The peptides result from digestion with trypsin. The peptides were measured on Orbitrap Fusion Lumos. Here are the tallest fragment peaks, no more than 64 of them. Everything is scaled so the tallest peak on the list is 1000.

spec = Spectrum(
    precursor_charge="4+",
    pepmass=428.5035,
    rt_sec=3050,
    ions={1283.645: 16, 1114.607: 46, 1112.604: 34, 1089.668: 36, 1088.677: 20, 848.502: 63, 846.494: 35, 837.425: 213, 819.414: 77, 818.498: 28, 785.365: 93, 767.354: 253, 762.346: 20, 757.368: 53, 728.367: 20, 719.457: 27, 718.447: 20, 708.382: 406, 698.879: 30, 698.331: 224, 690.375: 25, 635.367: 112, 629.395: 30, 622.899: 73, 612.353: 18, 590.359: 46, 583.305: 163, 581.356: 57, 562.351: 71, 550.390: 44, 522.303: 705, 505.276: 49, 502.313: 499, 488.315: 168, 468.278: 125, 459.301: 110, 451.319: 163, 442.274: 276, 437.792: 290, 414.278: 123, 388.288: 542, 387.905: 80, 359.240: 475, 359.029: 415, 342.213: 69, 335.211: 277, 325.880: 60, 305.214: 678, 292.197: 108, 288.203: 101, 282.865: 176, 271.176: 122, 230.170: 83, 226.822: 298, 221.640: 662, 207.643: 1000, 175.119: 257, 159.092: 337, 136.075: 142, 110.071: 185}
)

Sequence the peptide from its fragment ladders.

Precursor record: m/z 428.5035 | charge 4+ | neutral mass 1709.985 Da.

y-ion ladder, read starting at the C-terminus, from H2O plus a proton (19.018):
y1 175.119: +156.101 = R
y2 288.203: +113.084 = L/I
y3 359.240: +71.037 = A
y4 522.303: +163.063 = Y
y5 708.382: +186.079 = W
y6 837.425: +129.043 = E
Going from the last y ion to the whole peptide (MH+): 873.57 = a gap that could be H + K(+304.21), after taking off the terminal +304.21

Combined: [873.57 Da]EWYALR. These steps give only the mass of each gap. Any L could be I.

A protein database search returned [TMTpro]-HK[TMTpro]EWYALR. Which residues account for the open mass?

The gap of 873.57 is [TMTpro]-HK[TMTpro], calculated 873.568.
The peptide's calculated mass is 1709.986 Da.

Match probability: 0.99
Assignments: [(110.071, "imm. H"), (136.075, "imm. Y"), (159.092, "imm. W"), (175.119, "y1"), (221.640, "b1²⁺"), (271.176, "y2-NH3"), (288.203, "y2"), (292.197, "b2³⁺"), (305.214, "intact tag"), (335.211, "b3³⁺"), (342.213, "y3-NH3"), (359.240, "y3"), (414.278, "a1"), (437.792, "b2²⁺"), (442.274, "b1"), (502.313, "b3²⁺"), (505.276, "y4-NH3"), (522.303, "y4"), (562.351, "K[TMTpro]E internal"), (635.367, "y7²⁺"), (708.382, "y5"), (819.414, "y6-H2O"), (837.425, "y6")]